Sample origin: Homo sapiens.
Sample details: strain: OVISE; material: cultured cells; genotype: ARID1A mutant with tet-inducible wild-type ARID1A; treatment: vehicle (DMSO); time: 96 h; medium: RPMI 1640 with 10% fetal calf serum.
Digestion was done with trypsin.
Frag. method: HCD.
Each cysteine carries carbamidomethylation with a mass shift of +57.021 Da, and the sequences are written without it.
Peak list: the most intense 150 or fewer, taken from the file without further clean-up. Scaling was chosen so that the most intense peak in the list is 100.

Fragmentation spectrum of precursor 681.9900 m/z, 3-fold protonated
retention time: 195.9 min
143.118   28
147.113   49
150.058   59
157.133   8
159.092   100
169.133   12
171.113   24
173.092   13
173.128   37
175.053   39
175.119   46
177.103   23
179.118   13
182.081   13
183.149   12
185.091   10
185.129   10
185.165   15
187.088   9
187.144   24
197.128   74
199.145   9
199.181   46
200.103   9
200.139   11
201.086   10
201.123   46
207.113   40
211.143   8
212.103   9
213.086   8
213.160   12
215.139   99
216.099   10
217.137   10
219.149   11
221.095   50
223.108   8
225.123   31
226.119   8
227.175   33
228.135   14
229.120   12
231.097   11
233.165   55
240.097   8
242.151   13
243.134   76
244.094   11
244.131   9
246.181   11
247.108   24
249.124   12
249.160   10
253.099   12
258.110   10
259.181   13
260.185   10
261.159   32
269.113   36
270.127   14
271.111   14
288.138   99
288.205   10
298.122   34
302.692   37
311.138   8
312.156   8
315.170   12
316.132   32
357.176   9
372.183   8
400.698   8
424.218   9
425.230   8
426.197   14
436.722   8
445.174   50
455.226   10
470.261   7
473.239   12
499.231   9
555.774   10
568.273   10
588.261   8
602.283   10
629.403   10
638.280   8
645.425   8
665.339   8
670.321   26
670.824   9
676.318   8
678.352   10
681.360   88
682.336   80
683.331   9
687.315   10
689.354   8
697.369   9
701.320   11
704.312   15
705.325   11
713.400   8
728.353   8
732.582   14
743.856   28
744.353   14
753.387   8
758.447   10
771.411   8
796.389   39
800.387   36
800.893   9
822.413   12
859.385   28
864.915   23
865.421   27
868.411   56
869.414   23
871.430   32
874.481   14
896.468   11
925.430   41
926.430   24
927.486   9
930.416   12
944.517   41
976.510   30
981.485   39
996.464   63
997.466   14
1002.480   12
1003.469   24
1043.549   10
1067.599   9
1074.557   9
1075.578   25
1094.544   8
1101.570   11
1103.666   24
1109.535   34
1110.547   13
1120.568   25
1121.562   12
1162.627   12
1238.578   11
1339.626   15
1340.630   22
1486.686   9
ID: (ac)-CLELFTELAEDKENYK
Assignment confidence: secure, 99%
Other candidates: n/a
Modifications: acetylation on the N-terminus
Mass error: -1.2 ppm
From protein: Heat shock protein HSP 90-alpha (HSP90AA1, P07900)
Location: 420-435
Residues whose order the peaks leave open: C1-L2, D11-E13, N14-Y15
Fragment matches: y(1) 147.113 | a(1) 175.053 | a(2) 288.138 | b(2)-H2O 298.122 | b(2) 316.132 | y(3) 424.218 | b(3) 445.174 | y(11)^2 670.321 | y(11)^2+i 670.824 | parent-NH3^3 676.318 | b(5)-H2O 687.315 | b(5) 705.325 | y(12)^2 743.856 | y(12)^2+i 744.353 | y(6) 796.389 | y(13)^2 800.387 | y(13)^2+i 800.893 | b(14)-NH3^2 859.385 | y(14)^2 864.915 | y(14)^2+i 865.421 | y(7) 925.430 | y(7)+i 926.430 | y(8) 996.464 | y(8)+i 997.466 | y(9) 1109.535 | y(9)+i 1110.547 | y(10) 1238.578 | y(11) 1339.626 | y(11)+i 1340.630 | y(12) 1486.686